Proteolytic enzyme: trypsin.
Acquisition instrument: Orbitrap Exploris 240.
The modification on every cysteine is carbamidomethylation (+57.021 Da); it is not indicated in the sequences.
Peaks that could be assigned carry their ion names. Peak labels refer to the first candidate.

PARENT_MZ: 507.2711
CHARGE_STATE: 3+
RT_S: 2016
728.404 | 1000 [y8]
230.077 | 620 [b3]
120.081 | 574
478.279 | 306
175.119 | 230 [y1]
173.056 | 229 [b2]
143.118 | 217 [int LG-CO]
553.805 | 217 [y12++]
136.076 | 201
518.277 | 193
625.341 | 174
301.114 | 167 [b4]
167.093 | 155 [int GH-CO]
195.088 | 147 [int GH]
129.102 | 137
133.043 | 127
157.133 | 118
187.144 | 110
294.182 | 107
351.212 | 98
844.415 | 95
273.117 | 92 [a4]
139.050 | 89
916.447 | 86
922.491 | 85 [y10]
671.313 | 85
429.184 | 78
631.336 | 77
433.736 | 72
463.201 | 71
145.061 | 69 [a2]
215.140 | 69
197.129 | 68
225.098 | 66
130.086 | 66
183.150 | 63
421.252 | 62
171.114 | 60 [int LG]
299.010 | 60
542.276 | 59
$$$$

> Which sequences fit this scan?
  DGGAIALGHPIGASGAR (99%)

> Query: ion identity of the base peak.
Ion y8 is the peak at m/z 728.404: the last 8 residues (PIGASGAR), charge 1+.

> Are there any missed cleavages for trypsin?
No site was missed.